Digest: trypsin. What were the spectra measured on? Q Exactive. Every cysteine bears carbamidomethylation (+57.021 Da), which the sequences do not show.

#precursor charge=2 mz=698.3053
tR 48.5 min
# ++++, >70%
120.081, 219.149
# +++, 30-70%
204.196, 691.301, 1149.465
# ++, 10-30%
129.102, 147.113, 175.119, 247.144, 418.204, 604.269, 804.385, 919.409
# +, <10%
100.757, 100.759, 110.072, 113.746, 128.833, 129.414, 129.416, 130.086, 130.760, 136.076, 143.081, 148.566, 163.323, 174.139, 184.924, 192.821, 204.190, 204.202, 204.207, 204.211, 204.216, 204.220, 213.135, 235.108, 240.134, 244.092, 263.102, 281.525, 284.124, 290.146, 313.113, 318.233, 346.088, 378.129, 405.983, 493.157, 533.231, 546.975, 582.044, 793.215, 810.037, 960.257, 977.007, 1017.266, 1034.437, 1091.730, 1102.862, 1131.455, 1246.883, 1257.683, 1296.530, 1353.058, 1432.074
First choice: VFDDDLSADQDR (confidence 99%)
Theoretical neutral mass: 1394.5950 Da | Bond coverage: 11 of 11 | Order taken from the database: none
Matched peaks: F immonium = 120.081; y1 = 175.119; a2 = 219.149; internal-FD-CO = 235.108; internal-DQ = 244.092; b2 = 247.144; internal-FD = 263.102; y2 = 290.146; internal-DDD = 346.088; internal-FDD = 378.129; y3 = 418.204; internal-FDDD = 493.157; y4 = 533.231; y5 = 604.269; y6 = 691.301; y7 = 804.385; y8 = 919.409; y9 = 1034.437; y10-H2O = 1131.455; y10 = 1149.465; y11 = 1296.530